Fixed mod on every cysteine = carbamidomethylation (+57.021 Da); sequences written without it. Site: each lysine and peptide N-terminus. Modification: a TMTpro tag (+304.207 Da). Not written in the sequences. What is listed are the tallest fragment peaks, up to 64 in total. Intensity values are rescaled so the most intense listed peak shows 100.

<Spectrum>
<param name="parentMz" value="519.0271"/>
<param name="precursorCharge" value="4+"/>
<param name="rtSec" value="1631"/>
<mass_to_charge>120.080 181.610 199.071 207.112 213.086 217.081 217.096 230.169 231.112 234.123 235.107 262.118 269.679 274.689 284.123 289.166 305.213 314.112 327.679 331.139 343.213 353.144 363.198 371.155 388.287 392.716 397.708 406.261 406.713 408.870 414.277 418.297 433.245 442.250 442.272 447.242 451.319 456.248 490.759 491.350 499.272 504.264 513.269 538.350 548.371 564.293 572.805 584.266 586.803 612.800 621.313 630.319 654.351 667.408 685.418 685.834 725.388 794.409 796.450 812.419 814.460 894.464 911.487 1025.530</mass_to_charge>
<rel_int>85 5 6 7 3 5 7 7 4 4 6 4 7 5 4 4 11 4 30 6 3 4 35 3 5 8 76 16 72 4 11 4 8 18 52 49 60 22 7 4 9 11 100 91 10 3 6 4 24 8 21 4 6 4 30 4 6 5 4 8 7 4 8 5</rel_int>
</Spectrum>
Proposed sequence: HPDASVNFSEFSK, very high, 99%
Monoisotopic mass: 2072.0824 Da
Precursor error: -1.5 ppm
Backbone bonds with an ion: 11 of 12
Source protein: High mobility group protein B1 (HMGB1, P09429)
Protein positions: 31-43
Taxon: Homo sapiens
Precursor neutral mass: 2072.079 Da
Residues whose order the peaks leave open: P2-D3
Fragment ions: 451.319 y_1, 538.350 y_2, 269.679 y_2²⁺, 685.418 y_3, 343.213 y_3²⁺, 814.460 y_4, 442.272 b_1, 654.351 b_3, 327.679 b_3²⁺, 725.388 b_4, 363.198 b_4²⁺, 812.419 b_5, 406.713 b_5²⁺, 911.487 b_6, 456.248 b_6²⁺, 1025.530 b_7, 513.269 b_7²⁺, 586.803 b_8²⁺, 630.319 b_9²⁺, 667.408 y_3-H2O, 796.450 y_4-H2O, 572.805 y_7-H2O²⁺, 794.409 b_5-H2O, 397.708 b_5-H2O²⁺, 447.242 b_6-H2O²⁺, 504.264 b_7-H2O²⁺, 621.313 b_9-H2O²⁺, 685.834 b_10-H2O²⁺, 414.277 a_1, 199.071 SE-H2O internal, 207.112 FS-CO internal, 213.086 PD internal, 217.081 SE internal, 217.096 FS-H2O internal, 234.123 NF-CO internal, 235.107 FS internal, 262.118 NF internal, 284.123 PDA internal, 371.155 PDAS internal, 584.266 PDASVN internal, 120.080 immonium F, 305.213 intact tag

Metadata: The biological source of the sample is Homo sapiens. The digest was prepared with trypsin. How were the spectra acquired? On Orbitrap Eclipse, using HCD.